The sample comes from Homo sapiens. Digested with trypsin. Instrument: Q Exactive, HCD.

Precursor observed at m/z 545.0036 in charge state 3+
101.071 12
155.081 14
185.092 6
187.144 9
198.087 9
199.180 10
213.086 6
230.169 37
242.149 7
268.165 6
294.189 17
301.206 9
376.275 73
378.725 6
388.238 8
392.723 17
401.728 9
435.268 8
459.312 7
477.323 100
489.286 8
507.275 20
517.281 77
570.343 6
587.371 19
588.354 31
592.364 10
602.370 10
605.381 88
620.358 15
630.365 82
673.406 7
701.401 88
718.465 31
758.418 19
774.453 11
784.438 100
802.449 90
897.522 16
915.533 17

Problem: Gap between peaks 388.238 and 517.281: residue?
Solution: The distance between the peaks is 129.043, which fits the residue mass of glutamate (E), 129.043.

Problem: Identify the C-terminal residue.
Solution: Lysine, i.e. K.

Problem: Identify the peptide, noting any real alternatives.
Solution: [TMT6plex]-ASELATLIQTK[TMT6plex] (very strong, 99%)

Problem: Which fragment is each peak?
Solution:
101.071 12 imm. Q
155.081 14 ?
185.092 6 ?
187.144 9 ?
198.087 9 ?
199.180 10 ?
213.086 6 ?
230.169 37 whole tag
242.149 7 int(IQ)
268.165 6 ?
294.189 17 y3-H2O++
301.206 9 b1
376.275 73 y1
378.725 6 ?
388.238 8 b2
392.723 17 ?
401.728 9 ?
435.268 8 ?
459.312 7 y2-H2O
477.323 100 y2
489.286 8 a3
507.275 20 ?
517.281 77 b3
570.343 6 ?
587.371 19 y3-H2O
588.354 31 y3-NH3
592.364 10 ?
602.370 10 a4
605.381 88 y3
620.358 15 ?
630.365 82 b4
673.406 7 a5
701.401 88 b5
718.465 31 y4
758.418 19 ?
774.453 11 a6
784.438 100 b6-H2O
802.449 90 b6
897.522 16 b7-H2O
915.533 17 b7